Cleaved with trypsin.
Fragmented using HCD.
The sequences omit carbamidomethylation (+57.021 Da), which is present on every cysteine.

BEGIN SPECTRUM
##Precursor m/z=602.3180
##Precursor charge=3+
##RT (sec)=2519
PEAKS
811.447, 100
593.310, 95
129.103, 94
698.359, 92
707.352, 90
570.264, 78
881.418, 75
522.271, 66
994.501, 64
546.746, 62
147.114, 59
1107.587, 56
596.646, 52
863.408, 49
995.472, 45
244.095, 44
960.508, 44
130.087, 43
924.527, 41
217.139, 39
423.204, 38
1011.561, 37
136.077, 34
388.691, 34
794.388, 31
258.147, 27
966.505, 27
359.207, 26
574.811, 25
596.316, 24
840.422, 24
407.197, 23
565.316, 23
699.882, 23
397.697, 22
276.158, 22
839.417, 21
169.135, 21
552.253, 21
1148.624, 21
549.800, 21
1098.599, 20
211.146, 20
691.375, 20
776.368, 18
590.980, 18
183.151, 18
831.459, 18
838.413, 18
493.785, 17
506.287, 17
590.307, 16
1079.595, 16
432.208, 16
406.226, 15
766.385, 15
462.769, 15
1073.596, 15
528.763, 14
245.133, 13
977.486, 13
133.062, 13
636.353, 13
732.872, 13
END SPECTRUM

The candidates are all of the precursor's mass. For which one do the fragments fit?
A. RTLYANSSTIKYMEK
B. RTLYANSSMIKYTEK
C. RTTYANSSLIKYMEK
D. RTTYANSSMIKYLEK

C
Matching the b and y ions to the spectrum gives 10 for A, 2 for B, 23 for C and 15 for D.

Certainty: firm, 99%
What each peak is: 129.103 y1-H2O, 130.087 y1-NH3, 136.077 immonium Y, 147.114 y1, 258.147 y2-H2O, 276.158 y2, 359.207 b3, 388.691 b7-H2O++, 397.697 b7++, 406.226 y6++, 407.197 y3, 432.208 b8-H2O++, 462.769 y7++, 506.287 y8++, 522.271 b4, 549.800 y9++, 552.253 y4-H2O, 565.316 a5, 570.264 y4, 593.310 b5, 596.316 p-H2O+++, 596.646 p-NH3+++, 698.359 y5, 699.882 b12++, 707.352 b6, 766.385 a7, 776.368 b7-H2O, 794.388 b7, 811.447 y6, 863.408 b8-H2O, 881.418 b8, 924.527 y7, 966.505 a9, 977.486 b9-NH3, 994.501 b9, 1011.561 y8, 1079.595 a10, 1098.599 y9, 1107.587 b10